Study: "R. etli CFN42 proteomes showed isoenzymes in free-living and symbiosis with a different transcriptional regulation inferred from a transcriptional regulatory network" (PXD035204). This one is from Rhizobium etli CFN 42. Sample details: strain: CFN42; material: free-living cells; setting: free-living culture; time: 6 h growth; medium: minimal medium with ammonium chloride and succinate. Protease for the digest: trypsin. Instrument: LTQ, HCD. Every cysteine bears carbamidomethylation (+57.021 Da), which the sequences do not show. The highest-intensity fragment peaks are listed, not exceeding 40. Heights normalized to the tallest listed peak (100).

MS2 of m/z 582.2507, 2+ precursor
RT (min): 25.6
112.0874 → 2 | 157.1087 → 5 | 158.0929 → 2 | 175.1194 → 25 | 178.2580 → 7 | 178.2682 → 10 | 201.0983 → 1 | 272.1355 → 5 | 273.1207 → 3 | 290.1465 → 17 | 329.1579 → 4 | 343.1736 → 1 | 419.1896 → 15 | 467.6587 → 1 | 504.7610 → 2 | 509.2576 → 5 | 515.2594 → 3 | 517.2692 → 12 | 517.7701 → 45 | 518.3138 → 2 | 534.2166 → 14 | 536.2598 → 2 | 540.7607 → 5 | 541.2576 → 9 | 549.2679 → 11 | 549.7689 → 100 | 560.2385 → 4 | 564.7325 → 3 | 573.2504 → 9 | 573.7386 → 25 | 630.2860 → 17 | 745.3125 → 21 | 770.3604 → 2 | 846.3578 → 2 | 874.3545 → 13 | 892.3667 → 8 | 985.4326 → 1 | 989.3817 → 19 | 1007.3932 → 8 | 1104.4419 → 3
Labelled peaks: y1 +R = 175.1194, y2 +D = 290.1465, y3 +E = 419.1896, y4 +D = 534.2166, y8 = 892.3667, y9 +D = 1007.3932, b2 +RD = 272.1355, b3 +A = 343.1736, b5 +TA = 515.2594, b6 +D = 630.2860, b7 +D = 745.3125, b8 +E = 874.3545, b9 +D = 989.3817, y1-H2O = 157.1087, y1-NH3 = 158.0929, y2-NH3 = 273.1207, a8 = 846.3578, p-H2O(2+) = 573.2504, p-NH3(2+) = 573.7386, immonium R-NH3 = 112.0874
Assignment: RDATADDEDR
Match probability: 99%
Other possibilities: -
PTMs: none
Formula: C43H70N16O22
Monoisotopic mass: 1162.4851 Da
Matched intensity: 49%
Taxon: Rhizobium etli
Neutral mass: 1162.487 Da
Order not shown by the fragments: T4-A5